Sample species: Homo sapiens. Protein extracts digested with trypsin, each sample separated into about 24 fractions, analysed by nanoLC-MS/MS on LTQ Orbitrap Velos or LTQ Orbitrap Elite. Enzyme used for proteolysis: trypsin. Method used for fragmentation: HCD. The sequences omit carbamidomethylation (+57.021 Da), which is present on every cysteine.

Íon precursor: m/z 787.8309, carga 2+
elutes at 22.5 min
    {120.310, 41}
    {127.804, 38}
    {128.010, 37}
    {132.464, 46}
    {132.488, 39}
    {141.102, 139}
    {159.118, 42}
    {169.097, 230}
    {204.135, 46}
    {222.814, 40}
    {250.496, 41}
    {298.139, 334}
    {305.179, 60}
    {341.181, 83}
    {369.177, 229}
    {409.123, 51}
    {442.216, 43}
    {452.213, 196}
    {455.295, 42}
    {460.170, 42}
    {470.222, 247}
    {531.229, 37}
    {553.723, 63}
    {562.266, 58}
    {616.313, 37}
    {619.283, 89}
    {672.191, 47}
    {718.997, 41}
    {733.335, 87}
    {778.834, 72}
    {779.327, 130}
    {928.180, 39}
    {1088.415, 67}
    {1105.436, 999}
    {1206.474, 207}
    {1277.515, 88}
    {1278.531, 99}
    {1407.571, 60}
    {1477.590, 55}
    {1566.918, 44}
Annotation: 141.102 -> a2, 169.097 -> b2, 204.135 -> y2, 298.139 -> b3, 305.179 -> y3, 341.181 -> a4, 369.177 -> b4, 452.213 -> b5-18, 470.222 -> b5, 562.266 -> y5, 619.283 -> y6, 733.335 -> y7, 778.834 -> precursor-18(2+), 779.327 -> precursor-17(2+), 1088.415 -> y10-17, 1105.436 -> y10, 1206.474 -> y11, 1277.515 -> y12, 1477.590 -> y14
Proposed peptide: PAEATPCDNGPCTGK
Certainty: near certain, 99%
Next best: -
Elemental formula: C62H99N19O25S2 | Calculated mass: 1573.6501 Da | Error: -1.8 ppm | Explained intensity: 78% | Bond coverage: 10 of 14 | Species: Homo sapiens